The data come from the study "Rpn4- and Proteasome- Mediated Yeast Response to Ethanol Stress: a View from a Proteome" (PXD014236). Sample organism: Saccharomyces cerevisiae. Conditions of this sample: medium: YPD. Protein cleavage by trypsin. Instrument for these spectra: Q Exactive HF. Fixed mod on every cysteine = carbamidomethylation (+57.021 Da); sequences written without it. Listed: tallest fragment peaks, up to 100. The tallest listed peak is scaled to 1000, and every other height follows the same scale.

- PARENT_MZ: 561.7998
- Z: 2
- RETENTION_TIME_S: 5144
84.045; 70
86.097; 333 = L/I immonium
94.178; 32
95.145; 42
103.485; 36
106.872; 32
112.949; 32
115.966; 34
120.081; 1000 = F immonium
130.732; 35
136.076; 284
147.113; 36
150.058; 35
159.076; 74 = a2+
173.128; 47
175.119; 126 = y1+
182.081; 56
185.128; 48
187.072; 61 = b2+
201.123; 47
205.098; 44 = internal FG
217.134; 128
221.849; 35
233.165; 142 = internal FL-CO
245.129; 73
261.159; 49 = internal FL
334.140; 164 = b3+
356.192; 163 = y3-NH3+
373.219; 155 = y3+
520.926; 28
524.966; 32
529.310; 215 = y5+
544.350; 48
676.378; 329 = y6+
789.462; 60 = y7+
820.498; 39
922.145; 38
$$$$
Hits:
- DAFLFGVPTR 99%
Modifications: none | Elemental formula: C53H79N13O14 | Backbone bonds with an ion: 6 of 9 | Measured neutral mass: 1121.585 Da | Termini: one end was not made by the enzyme